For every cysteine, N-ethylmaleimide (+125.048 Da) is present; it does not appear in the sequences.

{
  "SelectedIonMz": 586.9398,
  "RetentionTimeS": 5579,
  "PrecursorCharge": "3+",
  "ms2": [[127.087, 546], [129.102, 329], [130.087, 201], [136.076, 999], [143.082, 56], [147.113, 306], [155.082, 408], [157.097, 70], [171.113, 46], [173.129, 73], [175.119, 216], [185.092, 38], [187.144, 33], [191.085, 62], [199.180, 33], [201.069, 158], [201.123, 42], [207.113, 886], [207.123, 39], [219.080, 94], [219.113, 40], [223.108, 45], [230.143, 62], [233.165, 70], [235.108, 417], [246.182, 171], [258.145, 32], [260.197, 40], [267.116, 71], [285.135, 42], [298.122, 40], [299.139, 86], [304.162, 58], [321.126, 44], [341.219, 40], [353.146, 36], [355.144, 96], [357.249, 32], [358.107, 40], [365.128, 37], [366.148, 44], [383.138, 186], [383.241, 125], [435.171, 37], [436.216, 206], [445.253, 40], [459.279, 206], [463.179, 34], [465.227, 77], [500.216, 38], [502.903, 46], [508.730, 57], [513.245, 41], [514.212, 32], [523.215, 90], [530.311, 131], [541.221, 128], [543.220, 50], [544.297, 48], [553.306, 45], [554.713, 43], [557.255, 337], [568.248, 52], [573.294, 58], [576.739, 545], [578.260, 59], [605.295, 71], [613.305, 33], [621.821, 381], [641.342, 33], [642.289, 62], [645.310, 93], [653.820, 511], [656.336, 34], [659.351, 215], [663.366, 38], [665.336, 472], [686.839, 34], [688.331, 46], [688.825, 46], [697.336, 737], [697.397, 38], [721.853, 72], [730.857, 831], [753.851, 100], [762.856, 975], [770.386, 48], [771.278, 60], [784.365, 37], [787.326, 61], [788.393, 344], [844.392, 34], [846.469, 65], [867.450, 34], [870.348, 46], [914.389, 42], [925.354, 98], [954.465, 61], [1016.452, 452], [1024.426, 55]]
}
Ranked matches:
* AYMSPNM(ox)QFVDAGRR: near certain, 99%
PTMs: oxidation on M7; Chemical formula: C74H115N23O23S2; Calculated monoisotopic mass: 1757.7978 Da; Precursor mass error: -0.1 ppm; Intensity explained: 48%; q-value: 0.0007; From protein: Secretory 24CD, isoform C (Sec24CD, M9PC99); Protein positions: 530-544; Species: Drosophila melanogaster; Order not fixed by the main ion series: N6-D11, A12-R14
Peak identities: 136.076: imm(Y), 175.119: y1, 207.113: a2, 230.143: y4^2+, 235.108: b2, 366.148: b3, 435.171: b4-H2O, 459.279: y4, 465.227: y12^3+, 573.294: y10-CH4SO^2+, 605.295: y10^2+, 621.821: y11-CH4SO^2+, 645.310: y11-NH3^2+, 653.820: y11^2+, 665.336: y12-CH4SO^2+, 688.331: y12-H2O^2+, 688.825: y12-NH3^2+, 697.336: y12^2+, 730.857: y13-CH4SO^2+, 753.851: y13-H2O^2+, 762.856: y13^2+, 844.392: y14^2+
Probably co-isolated: GPCEEFHVK, 2+, precursor 585.76. Ions: 147.113: y1, 155.082: b2, 246.182: y2, 383.138: b3, 383.241: y3, 530.311: y4, 659.351: y5, 788.393: y6, 925.354: b7, 1016.452: y7, 1024.426: b8

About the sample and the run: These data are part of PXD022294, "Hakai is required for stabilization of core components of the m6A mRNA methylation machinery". Organism of origin: Drosophila melanogaster. The sample: strain: S2R+; material: cells; genotype: control knockdown (lacZ dsRNA). Digestion protease: trypsin. Note that the data were acquired on Q Exactive Plus with HCD fragmentation.